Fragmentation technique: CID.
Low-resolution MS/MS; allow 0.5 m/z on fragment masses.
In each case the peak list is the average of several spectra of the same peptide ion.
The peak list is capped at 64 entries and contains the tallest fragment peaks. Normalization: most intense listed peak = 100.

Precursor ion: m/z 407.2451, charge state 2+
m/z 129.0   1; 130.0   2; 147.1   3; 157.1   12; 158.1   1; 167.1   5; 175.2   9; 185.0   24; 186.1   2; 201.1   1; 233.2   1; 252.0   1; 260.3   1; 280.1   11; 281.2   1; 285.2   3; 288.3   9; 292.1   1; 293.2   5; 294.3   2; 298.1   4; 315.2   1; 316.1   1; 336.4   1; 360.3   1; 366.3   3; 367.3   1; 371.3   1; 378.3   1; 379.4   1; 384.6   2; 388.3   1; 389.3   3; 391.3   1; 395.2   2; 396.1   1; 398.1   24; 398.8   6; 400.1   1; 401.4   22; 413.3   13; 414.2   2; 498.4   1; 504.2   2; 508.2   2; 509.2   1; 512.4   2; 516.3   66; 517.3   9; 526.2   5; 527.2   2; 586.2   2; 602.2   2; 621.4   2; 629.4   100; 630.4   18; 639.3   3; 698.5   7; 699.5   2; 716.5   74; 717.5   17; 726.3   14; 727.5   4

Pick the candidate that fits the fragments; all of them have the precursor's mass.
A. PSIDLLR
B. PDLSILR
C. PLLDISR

PSIDLLR, candidate A. Matched ions (b and y): 12 for A, 7 for B and 3 for C.

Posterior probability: 99%
Fragment assignments: a2+ or y1-H2O+ = 157.1; b2-H2O+ = 167.1; y1+ = 175.2; b2+ = 185.0; b3-H2O+ = 280.1; y2+ = 288.3; b3+ = 298.1; prec-H2O++ = 398.1; y3+ = 401.4; b4+ = 413.3; b4+ M+1 = 414.2; b5-H2O+ = 508.2; y4+ = 516.3; y4+ M+1 = 517.3; b5+ = 526.2; b5+ M+1 = 527.2; b6-H2O+ = 621.4; y5+ = 629.4; y5+ M+1 = 630.4; b6+ = 639.3; y6-H2O+ = 698.5; y6+ = 716.5; y6+ M+1 = 717.5